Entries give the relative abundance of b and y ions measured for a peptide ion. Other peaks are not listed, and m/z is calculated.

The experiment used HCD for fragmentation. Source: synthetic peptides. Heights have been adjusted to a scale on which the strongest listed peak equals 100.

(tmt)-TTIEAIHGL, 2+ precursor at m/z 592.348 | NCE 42
132.102 (1) [y1], 189.123 (1) [y2], 326.182 (31) [y3], 331.218 (11) [b1], 432.266 (24) [b2], 545.350 (24) [b3], 674.392 (100) [b4], 745.429 (85) [b5]
858.513 (14) [b6]

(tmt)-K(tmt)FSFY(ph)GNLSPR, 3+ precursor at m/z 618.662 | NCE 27
175.119 (27) [y1], 272.172 (74) [y2], 294.218 (31) [b1^2+], 359.204 (31) [y3], 367.752 (46) [b2^2+], 411.268 (57) [b3^2+], 484.802 (19) [b4^2+], 560.745 (6) [y9^2+]
586.331 (100) [y5], 606.317 (8) [b5^2+], 643.352 (8) [y6], 691.849 (33) [b7^2+], 748.391 (38) [b8^2+], 791.907 (44) [b9^2+], 886.382 (6) [y7], 1033.450 (14) [y8]
1120.482 (14) [y9], 1267.551 (6) [y10]

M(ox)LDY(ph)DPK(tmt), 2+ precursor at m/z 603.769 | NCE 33
261.127 (15) [b2], 376.154 (8) [b3], 376.276 (9) [y1], 473.328 (100) [y2], 473.710 (4) [y5^2+], 530.252 (3) [y6^2+], 588.355 (12) [y3], 619.183 (3) [b4]
734.210 (4) [b5], 831.385 (8) [y4], 946.412 (18) [y5], 1059.496 (2) [y6]

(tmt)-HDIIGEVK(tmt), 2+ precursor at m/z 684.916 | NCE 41
367.229 (18) [b1], 376.276 (38) [y1], 475.344 (22) [y2], 482.256 (100) [b2], 595.340 (35) [b3], 604.387 (5) [y3], 661.408 (32) [y4], 708.424 (12) [b4]
765.446 (8) [b5], 774.492 (16) [y5], 887.576 (12) [y6], 894.488 (14) [b6], 993.557 (3) [b7], 1002.603 (9) [y7]

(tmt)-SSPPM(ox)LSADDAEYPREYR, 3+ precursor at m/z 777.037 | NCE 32
175.119 (20) [y1], 317.202 (14) [b1], 338.182 (75) [y2], 360.693 (15) [y5^2+], 404.234 (27) [b2], 442.225 (39) [y6^2+], 467.225 (3) [y3], 542.265 (100) [y8^2+]
599.778 (59) [y9^2+], 692.810 (5) [y11^2+], 720.379 (5) [y5], 858.459 (4) [b6], 883.442 (7) [y6], 931.943 (17) [b15^2+], 963.439 (6) [y16^2+], 996.465 (20) [b16^2+]
1077.996 (6) [b17^2+], 1083.522 (5) [y8], 1131.555 (9) [b9], 1246.582 (7) [b10]